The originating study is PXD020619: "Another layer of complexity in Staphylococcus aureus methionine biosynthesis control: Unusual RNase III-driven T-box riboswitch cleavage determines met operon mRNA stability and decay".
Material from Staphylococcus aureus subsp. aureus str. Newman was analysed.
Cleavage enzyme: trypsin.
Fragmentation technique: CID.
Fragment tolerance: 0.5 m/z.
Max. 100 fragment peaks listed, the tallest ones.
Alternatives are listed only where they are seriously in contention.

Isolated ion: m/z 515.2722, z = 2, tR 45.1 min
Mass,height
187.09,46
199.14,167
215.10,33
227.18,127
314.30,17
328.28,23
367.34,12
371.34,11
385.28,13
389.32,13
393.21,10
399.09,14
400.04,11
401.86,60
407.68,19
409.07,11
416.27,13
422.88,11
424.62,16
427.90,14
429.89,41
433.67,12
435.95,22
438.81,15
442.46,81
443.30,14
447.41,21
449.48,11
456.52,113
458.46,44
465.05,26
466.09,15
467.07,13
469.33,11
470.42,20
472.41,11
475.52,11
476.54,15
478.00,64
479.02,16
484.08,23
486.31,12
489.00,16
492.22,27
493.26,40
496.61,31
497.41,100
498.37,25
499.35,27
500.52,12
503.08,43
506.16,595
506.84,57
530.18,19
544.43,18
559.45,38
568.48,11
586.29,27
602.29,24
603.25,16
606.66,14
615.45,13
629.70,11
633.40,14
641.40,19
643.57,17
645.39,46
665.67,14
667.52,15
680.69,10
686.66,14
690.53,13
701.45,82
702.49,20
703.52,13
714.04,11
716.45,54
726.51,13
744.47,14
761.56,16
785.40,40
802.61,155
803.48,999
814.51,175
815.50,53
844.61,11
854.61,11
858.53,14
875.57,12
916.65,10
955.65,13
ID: LISATEEMK[+8.0142]
Conf.: 99%
Modified residues: a heavy SILAC label on K9; Theoretical neutral mass: 1028.5303 Da; Error: -0.5 ppm; Share of listed intensity explained: 47%; Cleavages seen: 2 of 8; Protein match: Serine--tRNA ligase (serS, A6QD48); Protein positions: 41-49; Species: Staphylococcus aureus; Precursor neutral mass: 1028.530 Da; Order not fixed by the main ion series: S3-A4, T5-K9
Fragment matches:
645.39	y5
803.48	y7
227.18	b2
785.40	y7-H2O
199.14	a2
458.46	a5
506.16	precursor-H2O++